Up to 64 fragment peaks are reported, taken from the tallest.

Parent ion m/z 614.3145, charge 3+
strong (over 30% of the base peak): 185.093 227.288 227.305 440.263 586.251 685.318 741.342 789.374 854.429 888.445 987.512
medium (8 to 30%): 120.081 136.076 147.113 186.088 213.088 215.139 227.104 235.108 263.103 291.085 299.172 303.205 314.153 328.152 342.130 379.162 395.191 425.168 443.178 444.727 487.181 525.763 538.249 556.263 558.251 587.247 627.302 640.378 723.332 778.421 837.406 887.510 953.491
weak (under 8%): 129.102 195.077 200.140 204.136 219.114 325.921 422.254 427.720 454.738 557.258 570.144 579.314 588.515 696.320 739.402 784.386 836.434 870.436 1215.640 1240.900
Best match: DPETLANLVVC(mmts)SLHVGK
Posterior probability: 80%
Not ruled out: PDETLANLVVC(mmts)SLHVGK (15%)
These differ by one swap of neighbours.
Neutral mass: 1839.922 Da
Assigned peaks, taking the likeliest candidate: y1-H2O (129.102); y1 (147.113); a2 (185.093); internal AN (186.088); b2-H2O (195.077); y2 (204.136); b2 (213.088); internal TL (215.139); internal PE (227.104); internal LAN (299.172); y3 (303.205); internal PET (328.152); b3 (342.130); y7++ (395.191); y4-H2O (422.254); b4-H2O (425.168); y4 (440.263); b4 (443.178); y8++ (444.727); internal C(mmts)SLH (487.181); b5-H2O (538.249); b5 (556.263); b6 (627.302); y6 (640.378); b7-H2O (723.332); b7 (741.342); y7 (789.374); b8-NH3 (837.406); b8 (854.429); y8-H2O (870.436); y8 (888.445); b9 (953.491); y9 (987.512)

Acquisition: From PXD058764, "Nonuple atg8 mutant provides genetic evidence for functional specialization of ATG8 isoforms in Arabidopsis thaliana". The sample comes from Arabidopsis thaliana. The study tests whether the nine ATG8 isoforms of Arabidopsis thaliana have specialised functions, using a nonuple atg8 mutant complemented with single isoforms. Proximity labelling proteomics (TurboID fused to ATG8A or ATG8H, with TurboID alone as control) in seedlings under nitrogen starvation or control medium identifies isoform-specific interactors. Experimental condition: strain: Col-0; material: seedlings, 7-day-old; extract: streptavidin pull-down of biotinylated proteins, on-bead trypsin digest. The sample was digested using trypsin. The mass spectrometer used was Orbitrap Exploris 480, with HCD as the fragmentation method.